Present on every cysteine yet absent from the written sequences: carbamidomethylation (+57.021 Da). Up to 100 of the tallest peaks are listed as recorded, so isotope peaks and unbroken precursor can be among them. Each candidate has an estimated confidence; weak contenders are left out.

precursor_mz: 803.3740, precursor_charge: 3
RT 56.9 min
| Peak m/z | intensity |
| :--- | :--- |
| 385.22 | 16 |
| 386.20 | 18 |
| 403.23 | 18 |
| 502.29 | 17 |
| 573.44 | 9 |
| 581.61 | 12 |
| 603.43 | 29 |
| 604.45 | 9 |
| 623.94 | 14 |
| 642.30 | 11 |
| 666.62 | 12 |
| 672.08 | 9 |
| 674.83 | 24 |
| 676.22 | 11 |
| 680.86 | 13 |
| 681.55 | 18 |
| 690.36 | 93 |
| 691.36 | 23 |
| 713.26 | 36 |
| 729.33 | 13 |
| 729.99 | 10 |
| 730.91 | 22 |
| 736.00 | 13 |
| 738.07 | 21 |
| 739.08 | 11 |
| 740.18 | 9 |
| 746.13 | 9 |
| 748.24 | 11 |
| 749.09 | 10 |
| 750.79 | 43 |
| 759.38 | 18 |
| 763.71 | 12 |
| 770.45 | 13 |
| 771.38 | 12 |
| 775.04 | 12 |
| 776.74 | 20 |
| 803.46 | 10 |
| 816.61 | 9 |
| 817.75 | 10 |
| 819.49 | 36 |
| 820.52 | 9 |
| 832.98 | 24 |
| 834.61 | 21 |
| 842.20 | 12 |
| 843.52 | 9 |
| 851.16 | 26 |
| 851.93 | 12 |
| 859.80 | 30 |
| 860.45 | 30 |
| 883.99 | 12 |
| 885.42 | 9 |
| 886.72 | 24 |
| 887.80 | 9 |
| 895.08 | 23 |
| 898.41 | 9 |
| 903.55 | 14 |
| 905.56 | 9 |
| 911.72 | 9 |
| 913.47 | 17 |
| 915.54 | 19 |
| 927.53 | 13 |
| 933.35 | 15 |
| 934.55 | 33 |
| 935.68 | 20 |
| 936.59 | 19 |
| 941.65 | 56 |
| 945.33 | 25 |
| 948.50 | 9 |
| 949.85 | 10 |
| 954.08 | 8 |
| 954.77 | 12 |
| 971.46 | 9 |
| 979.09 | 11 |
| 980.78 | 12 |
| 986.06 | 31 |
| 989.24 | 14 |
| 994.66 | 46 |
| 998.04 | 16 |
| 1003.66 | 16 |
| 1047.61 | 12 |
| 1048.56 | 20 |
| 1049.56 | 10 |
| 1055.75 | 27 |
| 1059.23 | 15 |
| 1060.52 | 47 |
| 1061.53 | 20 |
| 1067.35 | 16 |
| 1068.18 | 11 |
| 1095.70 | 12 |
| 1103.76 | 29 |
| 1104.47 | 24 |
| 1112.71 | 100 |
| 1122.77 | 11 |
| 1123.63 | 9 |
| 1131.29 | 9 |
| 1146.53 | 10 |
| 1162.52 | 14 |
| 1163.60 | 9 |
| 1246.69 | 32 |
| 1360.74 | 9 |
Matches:
1. AINDLDRDFWNN(deam)NESTVQQK (0.45)
2. AINDLDRDFWNNN(deam)ESTVQQK (0.45)
These differ only in where the modification sits.
Ion assignments, assuming the first: 1112.71 is y18++, 690.36 is y6+, 941.65 is y15++, 1060.52 is b9+, 994.66 is b17-H2O++, 819.49 is y7+, 1246.69 is b10+, 859.80 is b14++, 603.43 is y5+, 1055.75 is y17++, 674.83 is y11++, 691.36 is y6+ 13C, 1061.53 is b9+ 13C, 1048.56 is y9+, 915.54 is y8-H2O+, 403.23 is y3+, 502.29 is y4+, 913.47 is b8+, 998.04 is y16++, 1003.66 is b17++, 903.55 is b15++, 623.94 is b10++, 1162.52 is y10+, 680.86 is b11++, 883.99 is y14++, 642.30 is b6+, 1049.56 is y9+ 13C, 820.52 is y7+ 13C, 1360.74 is b11+, 604.45 is y5+ 13C, 1163.60 is y10+ 13C, 954.08 is b16++

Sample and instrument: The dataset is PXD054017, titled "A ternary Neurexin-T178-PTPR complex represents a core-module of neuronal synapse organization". Species in the dataset: Mus musculus and Rattus norvegicus. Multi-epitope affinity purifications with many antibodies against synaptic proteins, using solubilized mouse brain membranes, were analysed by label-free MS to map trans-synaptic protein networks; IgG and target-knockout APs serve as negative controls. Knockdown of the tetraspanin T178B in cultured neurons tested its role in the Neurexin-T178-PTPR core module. Experimental condition: material: brain membrane fraction; treatment: affinity purification with anti-TAFA2; method: Orbitrap Elite, CID top10. The digest was prepared with trypsin. The fragments were produced by CID. Low-resolution MS/MS; allow 0.5 m/z on fragment masses.